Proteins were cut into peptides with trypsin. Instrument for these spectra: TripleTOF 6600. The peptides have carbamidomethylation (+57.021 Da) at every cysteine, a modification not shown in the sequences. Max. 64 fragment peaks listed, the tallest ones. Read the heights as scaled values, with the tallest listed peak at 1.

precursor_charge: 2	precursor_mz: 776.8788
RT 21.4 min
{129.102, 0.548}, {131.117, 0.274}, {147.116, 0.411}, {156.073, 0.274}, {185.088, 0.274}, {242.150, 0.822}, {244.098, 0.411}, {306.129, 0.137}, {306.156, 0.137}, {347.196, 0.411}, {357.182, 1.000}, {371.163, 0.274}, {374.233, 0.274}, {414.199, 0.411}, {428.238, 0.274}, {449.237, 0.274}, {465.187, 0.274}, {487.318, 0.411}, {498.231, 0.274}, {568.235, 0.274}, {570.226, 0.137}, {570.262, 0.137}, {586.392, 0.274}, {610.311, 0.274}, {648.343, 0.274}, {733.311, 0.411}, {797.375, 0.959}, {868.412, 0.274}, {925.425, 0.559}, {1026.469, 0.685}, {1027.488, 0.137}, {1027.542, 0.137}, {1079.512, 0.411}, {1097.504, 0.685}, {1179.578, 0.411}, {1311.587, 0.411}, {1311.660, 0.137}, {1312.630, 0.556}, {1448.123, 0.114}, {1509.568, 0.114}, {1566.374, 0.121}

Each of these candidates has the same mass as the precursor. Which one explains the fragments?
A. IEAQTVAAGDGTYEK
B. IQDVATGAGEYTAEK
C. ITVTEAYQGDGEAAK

Answer: B (IQDVATGAGEYTAEK). Matched b and y ions per candidate: 0 for A, 9 for B and 0 for C.

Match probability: 99%
Ion assignments: y3 +AEK at 347.196, y7 at 797.375, y8 +A at 868.412, y9 +G at 925.425, y10 +T at 1026.469, y11 +A at 1097.504, y13 +DV at 1311.587, b2 +IQ at 242.150, b3 +D at 357.182, y1-H2O at 129.102, y11-H2O at 1079.512, b6-H2O at 610.311, internal-QDVA at 414.199